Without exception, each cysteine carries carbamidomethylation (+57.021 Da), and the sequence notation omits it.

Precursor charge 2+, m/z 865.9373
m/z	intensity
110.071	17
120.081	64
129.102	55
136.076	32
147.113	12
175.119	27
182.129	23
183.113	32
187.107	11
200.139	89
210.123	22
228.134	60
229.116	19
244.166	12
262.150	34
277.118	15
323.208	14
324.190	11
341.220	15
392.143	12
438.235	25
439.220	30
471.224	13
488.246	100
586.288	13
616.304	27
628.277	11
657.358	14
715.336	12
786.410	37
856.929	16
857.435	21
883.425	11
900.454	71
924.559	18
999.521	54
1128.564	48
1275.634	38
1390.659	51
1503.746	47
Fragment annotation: 175.119 = y1+ +R, 262.150 = y2+ +S, 488.246 = y4+ +PE, 616.304 = y5+ +Q, 786.410 = y7+ +GL, 900.454 = y8+ +N, 999.521 = y9+ +V, 1128.564 = y10+ +E, 1275.634 = y11+ +F, 1390.659 = y12+ +D, 1503.746 = y13+ +I, 228.134 = b2+ +QV, 341.220 = b3+ +I, 471.224 = y4-NH3+, 883.425 = y8-NH3+, 210.123 = b2-H2O+, 323.208 = b3-H2O+, 324.190 = b3-NH3+, 438.235 = b4-H2O+, 439.220 = b4-NH3+, 586.288 = b5-NH3+, 715.336 = b6-NH3+, 200.139 = a2+, 856.929 = p-H2O++, 229.116 = internal ID, 277.118 = internal FE, 392.143 = internal DFE, 120.081 = immonium F, 857.435 = p-H2O++ 13C
Best hit: QVIDFEVNGLQPESR - near certain, 99%
Modified residues: none; Theoretical neutral mass: 1729.8635 Da; Intensity explained: 81%; Backbone bonds with an ion: 11 of 14; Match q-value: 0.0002; Species: Tenebrio molitor; Neutral mass: 1729.860 Da; Residues the ladder does not order: Q1-V2, G9-L10, P12-E13

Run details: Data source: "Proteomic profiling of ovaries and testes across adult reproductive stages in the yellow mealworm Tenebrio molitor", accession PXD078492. Species: Tenebrio molitor. The study profiles the proteomes of adult yellow mealworm gonads to follow reproductive ageing. Ovaries and testes were taken from one eclosion cohort at 1, 20 and 50 days after eclosion: newly emerged adults, peak oviposition and post-peak. Protease for the digest: trypsin. The instrument in this experiment was Q Exactive HF; ions were fragmented by HCD.